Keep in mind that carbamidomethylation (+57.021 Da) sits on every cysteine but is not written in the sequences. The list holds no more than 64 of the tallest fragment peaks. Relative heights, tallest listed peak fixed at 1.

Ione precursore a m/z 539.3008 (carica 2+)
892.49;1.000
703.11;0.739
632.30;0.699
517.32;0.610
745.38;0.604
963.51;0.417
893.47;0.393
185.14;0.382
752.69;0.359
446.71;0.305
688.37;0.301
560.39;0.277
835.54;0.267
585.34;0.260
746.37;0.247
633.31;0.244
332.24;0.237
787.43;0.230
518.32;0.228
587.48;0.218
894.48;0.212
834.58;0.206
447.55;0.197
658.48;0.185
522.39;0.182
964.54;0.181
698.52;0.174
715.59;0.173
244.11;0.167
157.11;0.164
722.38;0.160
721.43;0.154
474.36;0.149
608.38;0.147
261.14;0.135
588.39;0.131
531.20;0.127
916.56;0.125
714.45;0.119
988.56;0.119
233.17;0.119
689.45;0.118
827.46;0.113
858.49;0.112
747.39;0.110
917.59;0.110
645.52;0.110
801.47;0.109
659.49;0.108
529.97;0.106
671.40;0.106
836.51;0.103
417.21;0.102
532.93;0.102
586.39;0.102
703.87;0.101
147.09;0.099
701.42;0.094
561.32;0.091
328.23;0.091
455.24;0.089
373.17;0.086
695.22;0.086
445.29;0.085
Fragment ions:
  147.09 y1
  517.32 y4
  632.30 y5
  745.38 y6
  373.17 y6^2
  892.49 y7
  446.71 y7^2
  963.51 y8
  671.40 b6-H2O
  518.32 y4 13C
  633.31 y5 13C
  746.37 y6 13C
  893.47 y7 13C
  964.54 y8 13C
Likeliest peptide: NAFLDKELK, 99%
PTMs: none
Error: +0.4 ppm
Taxon: Homo sapiens
Precursor neutral mass: 1076.587 Da

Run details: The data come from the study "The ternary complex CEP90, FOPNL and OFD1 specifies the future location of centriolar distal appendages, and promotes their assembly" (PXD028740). The sample was prepared from Homo sapiens. Sample details: strain: HEK293 Flp-In T-REx; material: centrosome-nucleus complexes; extract: streptavidin pull-down (BioID). Protein digestion was performed with trypsin. The instrument was Orbitrap Fusion, and the fragmentation method was CID. Low-resolution MS/MS; allow 0.5 m/z on fragment masses.